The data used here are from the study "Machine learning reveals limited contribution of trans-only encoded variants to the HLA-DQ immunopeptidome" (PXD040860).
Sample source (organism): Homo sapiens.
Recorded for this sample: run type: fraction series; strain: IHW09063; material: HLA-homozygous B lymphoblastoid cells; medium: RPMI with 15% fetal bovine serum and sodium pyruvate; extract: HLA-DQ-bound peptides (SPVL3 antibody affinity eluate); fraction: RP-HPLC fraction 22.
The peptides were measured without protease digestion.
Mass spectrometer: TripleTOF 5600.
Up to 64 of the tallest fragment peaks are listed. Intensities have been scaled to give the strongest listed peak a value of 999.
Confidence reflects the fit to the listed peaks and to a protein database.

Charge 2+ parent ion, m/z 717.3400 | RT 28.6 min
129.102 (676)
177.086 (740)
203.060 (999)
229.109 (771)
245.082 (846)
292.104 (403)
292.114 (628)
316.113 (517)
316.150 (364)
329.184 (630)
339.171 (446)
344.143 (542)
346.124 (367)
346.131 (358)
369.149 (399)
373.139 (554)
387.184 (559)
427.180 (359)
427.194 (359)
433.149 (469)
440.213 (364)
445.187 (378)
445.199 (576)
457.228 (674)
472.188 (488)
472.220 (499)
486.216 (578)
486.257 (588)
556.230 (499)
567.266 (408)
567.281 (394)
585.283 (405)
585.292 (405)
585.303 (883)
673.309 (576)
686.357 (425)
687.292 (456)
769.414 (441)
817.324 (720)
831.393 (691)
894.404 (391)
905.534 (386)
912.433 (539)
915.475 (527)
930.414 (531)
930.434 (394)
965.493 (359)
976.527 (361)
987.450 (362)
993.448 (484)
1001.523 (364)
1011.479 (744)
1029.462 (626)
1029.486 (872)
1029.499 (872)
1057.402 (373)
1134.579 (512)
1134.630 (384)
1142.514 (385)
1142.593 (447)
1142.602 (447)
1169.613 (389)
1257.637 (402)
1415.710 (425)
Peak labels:
y2 177.086
y3 292.114
internal-DEA 316.113
internal-VTD 316.150
internal-AGVT 329.184
internal-DEV 344.143
internal-TDE 346.124
internal-DEAG 373.139
y4-H2O 387.184
internal-VTDE 445.199
internal-DEVL 457.228
b5 486.216
y5-H2O 486.257
b6-H2O 567.281
b6 585.292
b7 686.357
y8-H2O 831.393
b9 930.414
y9-H2O 930.434
y10-H2O 987.450
b10-H2O 1011.479
b10 1029.462
b11 1142.593
Proposed sequence: LDEAGVTDEVLDSA
Probability: 0.99
Modified residues: none
Calculated mass: 1432.6569 Da
Precursor error: +5.9 ppm
Cleavages seen: 7 of 13
Source protein: Protein-tyrosine sulfotransferase 1 (TPST1, O60507)
Organism: Homo sapiens
Neutral mass: 1432.665 Da
Order not shown by the fragments: L1-G5, D8-E9, S13-A14